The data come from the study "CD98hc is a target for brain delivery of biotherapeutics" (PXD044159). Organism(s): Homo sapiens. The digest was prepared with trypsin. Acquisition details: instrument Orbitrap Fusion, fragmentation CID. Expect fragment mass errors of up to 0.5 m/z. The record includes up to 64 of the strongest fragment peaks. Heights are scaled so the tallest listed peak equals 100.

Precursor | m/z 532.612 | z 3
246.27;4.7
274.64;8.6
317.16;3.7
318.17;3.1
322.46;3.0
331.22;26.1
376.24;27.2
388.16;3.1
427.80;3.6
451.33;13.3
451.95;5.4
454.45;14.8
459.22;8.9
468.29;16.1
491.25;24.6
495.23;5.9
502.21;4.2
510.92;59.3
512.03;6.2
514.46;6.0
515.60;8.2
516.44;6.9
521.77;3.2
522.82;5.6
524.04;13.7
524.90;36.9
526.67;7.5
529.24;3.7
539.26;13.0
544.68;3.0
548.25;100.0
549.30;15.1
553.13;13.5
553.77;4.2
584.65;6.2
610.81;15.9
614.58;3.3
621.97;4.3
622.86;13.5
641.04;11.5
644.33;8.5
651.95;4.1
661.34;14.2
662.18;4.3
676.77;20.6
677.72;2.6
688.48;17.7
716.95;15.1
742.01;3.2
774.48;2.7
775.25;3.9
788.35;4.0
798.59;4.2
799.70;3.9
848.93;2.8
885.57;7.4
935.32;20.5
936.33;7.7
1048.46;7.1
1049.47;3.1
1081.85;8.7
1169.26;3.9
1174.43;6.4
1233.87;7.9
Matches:
#1 YGMWHFLLGDK[+229.1629] | 0.99
PTMs: a TMT 6/10/11-plex tag on K11; Molecular formula: C74[13C]4H111N16[15N]O17S; Protein match: NADH dehydrogenase [ubiquinone] 1 alpha subcomplex subunit 10, mitochondrial (NDUFA10, O95299); Organism: Homo sapiens; Residues the ladder does not order: W4-F6
Peak identities:
548.25 → y(3)
524.90 → b(8)^2
376.24 → y(1)
331.22 → y(4)^2
491.25 → y(2)
935.32 → b(7)
688.48 → y(9)^2
468.29 → b(7)^2
610.81 → b(10)^2
716.95 → y(10)^2
549.30 → y(3) 13C
661.34 → y(4)
553.13 → b(9)^2
622.86 → y(8)^2
459.22 → b(7)-H2O^2 or y(9)^3
274.64 → y(3)^2
644.33 → y(4)-NH3
515.60 → b(8)-H2O^2
936.33 → b(7) 13C
1048.46 → b(8)
246.27 → y(2)^2
662.18 → y(4) 13C
1049.47 → b(8) 13C
774.48 → y(5)